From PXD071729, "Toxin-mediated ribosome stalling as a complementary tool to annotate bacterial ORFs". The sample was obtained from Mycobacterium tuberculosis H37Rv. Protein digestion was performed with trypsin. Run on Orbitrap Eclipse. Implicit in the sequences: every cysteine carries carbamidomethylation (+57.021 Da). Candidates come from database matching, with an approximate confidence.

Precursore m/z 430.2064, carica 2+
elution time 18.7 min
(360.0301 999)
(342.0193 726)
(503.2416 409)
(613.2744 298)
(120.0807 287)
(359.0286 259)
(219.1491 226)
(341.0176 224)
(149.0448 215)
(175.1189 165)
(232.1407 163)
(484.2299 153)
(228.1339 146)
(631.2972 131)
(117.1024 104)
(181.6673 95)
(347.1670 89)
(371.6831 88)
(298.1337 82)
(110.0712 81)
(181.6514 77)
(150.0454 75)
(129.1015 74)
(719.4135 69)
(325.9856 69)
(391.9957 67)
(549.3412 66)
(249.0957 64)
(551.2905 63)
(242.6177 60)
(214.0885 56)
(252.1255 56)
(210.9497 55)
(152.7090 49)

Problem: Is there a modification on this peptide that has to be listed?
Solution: No, nothing to report.

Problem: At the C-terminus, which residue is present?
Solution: R, that is, arginine.

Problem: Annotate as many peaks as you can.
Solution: y1 +R 175.1189, y2 +G 232.1407, y3 +D 347.1670, y4 +H 484.2299, y4++ 242.6177, y5 +E 613.2744, y5-H2O++ 298.1337, a2 219.1491, Imm-H 110.0712, Imm-F 120.0807

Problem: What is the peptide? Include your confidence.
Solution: FVEHDGR
Confidence: 99%

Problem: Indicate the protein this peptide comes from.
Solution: Phenyloxazoline synthase MbtB (mbtB, P9WQ63), residues 915 to 921.

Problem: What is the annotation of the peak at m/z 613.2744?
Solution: mz=613.2744; ion=y5; description=the last 5 residues (EHDGR), charge 1+